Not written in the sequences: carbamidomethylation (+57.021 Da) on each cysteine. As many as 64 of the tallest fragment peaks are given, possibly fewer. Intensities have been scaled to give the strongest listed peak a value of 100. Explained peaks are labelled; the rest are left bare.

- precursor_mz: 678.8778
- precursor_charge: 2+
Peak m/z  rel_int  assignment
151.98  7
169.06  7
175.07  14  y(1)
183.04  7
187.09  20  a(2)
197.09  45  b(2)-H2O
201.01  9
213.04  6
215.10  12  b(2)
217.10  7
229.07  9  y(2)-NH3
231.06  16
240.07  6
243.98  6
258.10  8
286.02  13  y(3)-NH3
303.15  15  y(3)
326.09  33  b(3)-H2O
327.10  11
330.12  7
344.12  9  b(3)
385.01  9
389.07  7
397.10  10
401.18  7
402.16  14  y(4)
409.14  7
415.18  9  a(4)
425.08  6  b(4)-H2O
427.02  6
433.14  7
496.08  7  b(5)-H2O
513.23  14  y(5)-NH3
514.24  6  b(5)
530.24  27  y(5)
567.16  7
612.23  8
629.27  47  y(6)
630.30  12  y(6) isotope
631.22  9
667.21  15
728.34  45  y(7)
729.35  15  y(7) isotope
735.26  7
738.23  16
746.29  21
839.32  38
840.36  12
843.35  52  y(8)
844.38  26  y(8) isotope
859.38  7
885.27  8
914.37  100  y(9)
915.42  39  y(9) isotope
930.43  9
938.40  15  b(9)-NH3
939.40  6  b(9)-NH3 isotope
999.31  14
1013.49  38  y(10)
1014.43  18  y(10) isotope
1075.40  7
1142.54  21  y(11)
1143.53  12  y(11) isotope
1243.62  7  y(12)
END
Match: LTEVADVVQVGAR [high, 99%]
Modifications: none | Formula: C58H101N17O20 | Intensity explained: 68% | Bonds covered: 11 of 12 | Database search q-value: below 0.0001 | Taxon: Trichodesmium erythraeum | Measured neutral mass: 1355.741 Da | Order taken from the database: G11-A12

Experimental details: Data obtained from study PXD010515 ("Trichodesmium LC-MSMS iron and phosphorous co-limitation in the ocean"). The sample analysed here came from Trichodesmium erythraeum IMS101. Recorded for this sample: strain: IMS101. The sample was digested using trypsin. Measurements were performed with Orbitrap Fusion as the instrument. The fragment scans are low resolution (about ±0.5 m/z).